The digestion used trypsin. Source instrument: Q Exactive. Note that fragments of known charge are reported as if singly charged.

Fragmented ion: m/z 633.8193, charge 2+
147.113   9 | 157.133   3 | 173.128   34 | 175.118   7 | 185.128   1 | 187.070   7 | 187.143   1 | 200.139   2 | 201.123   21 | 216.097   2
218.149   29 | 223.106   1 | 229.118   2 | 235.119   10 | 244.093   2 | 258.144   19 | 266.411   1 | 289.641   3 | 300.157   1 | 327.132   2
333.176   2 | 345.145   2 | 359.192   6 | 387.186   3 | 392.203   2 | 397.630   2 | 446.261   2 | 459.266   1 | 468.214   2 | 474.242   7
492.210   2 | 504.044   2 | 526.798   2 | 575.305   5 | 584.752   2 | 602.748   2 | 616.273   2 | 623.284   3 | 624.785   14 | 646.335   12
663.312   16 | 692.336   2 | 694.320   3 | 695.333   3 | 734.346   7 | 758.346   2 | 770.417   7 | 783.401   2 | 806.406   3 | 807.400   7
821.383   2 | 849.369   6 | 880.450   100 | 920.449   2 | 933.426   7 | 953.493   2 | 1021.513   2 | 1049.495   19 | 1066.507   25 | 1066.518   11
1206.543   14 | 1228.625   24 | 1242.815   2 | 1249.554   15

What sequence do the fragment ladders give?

Neutral precursor mass: 1265.624 Da, from m/z 633.8193 at charge 2+.

In the y series, reading runs from the C-terminus and begins at water plus a proton (19.018):
y1 147.113: +128.095 = K
y2 218.149: +71.036 = A
y3 333.176: +115.027 = D
y4 446.261: +113.085 = L/I
y5 575.305: +129.044 = E
y6 646.335: +71.030 = A
y7 783.401: +137.066 = H
y8 880.450: +97.049 = P
y? 1066.518: +186.068 = maybe W, or A + D, or E + G; order not shown
Gap from the last y ion to MH+: 200.11 = maybe L/I + S, or T + V; order not shown

b ions, from the N-terminus, starting at a proton (1.007):
b2 201.123: +200.116 = maybe L/I + S, or T + V; order not shown
b3 258.144: +57.021 = G
b4 387.186: +129.042 = E
b? 692.336: +305.150 = a stretch that the mass alone does not identify
b? 821.383: +129.047 = E
b? 1049.495: +228.112 = maybe D + L/I, or E + V, or M + P; order not shown
Taking water and the last b ion from MH+ leaves 199.13 = maybe A + K; order not shown

From these steps alone: {200.116}GEPHAELDAK. L = Leu or Ile.

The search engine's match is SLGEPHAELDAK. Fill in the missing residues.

- SL: calculated 200.116, observed 200.116
The peptide's calculated mass is 1265.625 Da.

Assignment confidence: 0.99
Fragment annotation: y1 147.11; y2 218.15; y3 333.18; y4 446.26; y5 575.31; y6 646.34; y7 783.40; y7 2+ 392.20; y8 880.45; y10 1066.52; b2 201.12; b3 258.14; b4 387.19; b7 692.34; b8 821.38; b10 1049.50; y2-H2O 200.14; a2 173.13; a4 359.19; int(GE) 187.07; int(LD) 229.12; int(PH) 235.12; int(LGE) 300.16; int(PHAELD) 663.31